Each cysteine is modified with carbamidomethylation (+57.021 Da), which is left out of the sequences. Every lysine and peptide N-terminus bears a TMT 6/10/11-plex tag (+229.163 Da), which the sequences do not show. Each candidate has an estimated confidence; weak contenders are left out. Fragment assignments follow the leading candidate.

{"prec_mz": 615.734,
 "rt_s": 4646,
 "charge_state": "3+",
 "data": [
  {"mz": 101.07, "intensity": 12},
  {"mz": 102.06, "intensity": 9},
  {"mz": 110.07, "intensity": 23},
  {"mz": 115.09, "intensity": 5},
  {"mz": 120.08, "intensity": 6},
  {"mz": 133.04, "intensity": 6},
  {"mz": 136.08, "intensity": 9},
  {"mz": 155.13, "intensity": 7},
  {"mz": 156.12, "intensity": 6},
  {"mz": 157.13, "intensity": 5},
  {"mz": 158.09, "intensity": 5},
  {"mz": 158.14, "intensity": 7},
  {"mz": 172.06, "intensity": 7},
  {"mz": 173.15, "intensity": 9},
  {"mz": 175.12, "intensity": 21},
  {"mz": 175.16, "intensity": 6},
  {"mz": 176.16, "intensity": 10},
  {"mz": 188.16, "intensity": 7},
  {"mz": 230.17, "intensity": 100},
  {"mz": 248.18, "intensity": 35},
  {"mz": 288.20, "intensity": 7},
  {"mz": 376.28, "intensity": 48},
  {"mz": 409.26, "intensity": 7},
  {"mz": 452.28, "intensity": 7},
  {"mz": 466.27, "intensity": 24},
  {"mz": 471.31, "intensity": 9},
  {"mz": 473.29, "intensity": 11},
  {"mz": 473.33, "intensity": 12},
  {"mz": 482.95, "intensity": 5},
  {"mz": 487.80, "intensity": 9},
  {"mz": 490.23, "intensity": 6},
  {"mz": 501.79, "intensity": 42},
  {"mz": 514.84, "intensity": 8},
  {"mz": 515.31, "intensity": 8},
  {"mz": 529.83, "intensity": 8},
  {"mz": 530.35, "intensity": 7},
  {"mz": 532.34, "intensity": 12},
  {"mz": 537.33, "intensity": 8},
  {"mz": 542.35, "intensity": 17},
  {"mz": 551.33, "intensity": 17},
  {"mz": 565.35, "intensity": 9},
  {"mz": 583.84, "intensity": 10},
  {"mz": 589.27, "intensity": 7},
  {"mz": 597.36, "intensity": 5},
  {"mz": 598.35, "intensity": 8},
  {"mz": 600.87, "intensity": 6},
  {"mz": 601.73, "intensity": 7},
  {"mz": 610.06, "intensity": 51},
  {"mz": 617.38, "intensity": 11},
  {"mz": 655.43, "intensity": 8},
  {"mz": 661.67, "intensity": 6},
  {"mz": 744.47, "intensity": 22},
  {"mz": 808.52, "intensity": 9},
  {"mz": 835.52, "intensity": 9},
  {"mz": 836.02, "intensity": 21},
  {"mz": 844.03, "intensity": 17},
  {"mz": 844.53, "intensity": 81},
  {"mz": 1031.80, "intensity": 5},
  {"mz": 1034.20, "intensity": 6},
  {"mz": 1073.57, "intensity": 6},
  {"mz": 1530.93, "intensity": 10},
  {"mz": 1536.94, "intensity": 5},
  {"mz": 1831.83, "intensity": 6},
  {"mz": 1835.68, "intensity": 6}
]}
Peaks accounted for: 376.28 = y_1 +K, 514.84 = y_7(2+), 409.26 = b_3(2+) +TKE, 473.29 = b_4(2+) +Q, 529.83 = b_5(2+) +L, 565.35 = b_6(2+) +A, 600.87 = b_7(2+) +A, 610.06 = precursor-NH3(3+), 101.07 = imm(Q), 102.06 = imm(E), 230.17 = tag ion
Match: TKEQLAALRK
Confidence: 0.99
Elemental formula: C74[13C]12H152N19[15N]3O21; Monoisotopic mass: 1844.1816 Da; Intensity explained: 30%; Protein's organism: Mus musculus; Neutral mass: 1844.180 Da; Order taken from the database: T1-E3, L8-R9

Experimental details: The sample derives from Mus musculus. The sample: material: primary lung fibroblasts; tmt channels: control, hypoosmotic, hyperosmotic, low temperature, high temperature (duplicates) mixed in one run. Digest: trypsin. For these measurements the instrument was Q Exactive and fragmentation was done by HCD.